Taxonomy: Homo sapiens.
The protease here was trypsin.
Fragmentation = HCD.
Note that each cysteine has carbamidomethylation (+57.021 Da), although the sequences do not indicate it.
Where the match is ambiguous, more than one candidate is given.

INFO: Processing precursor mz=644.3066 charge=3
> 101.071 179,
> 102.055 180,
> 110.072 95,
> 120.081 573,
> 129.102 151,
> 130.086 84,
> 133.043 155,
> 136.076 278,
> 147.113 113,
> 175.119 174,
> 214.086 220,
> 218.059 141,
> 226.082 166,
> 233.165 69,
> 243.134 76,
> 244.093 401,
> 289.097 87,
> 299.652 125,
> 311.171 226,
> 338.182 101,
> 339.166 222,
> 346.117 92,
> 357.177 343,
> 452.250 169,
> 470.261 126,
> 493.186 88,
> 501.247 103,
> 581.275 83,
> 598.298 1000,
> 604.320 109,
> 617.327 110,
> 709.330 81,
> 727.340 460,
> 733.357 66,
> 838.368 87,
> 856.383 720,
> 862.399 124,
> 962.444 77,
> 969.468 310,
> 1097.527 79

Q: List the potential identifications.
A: ENILFGCQLEEPYYR (very strong, 99%)

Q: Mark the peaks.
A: {"y4": 598.298, "y6": 856.383, "imm F": 120.081, "y5": 727.340, "b2": 244.093, "b3": 357.177, "y7": 969.468, "imm Y": 136.076, "b3-H2O": 339.166, "a1": 102.055, "imm Q": 101.071, "y1": 175.119, "b4-H2O": 452.250, "b2-H2O": 226.082, "imm C(cam)": 133.043, "internal GC": 218.059, "b4": 470.261, "y4 2+": 299.652, "b5": 617.327, "y3": 501.247, "y2": 338.182, "internal GCQ": 346.117, "internal FGCQ": 493.186, "y6-H2O": 838.368, "internal CQ": 289.097, "y4-NH3": 581.275, "y5-H2O": 709.330, "y8": 1097.527, "b8": 962.444, "internal LE": 243.134}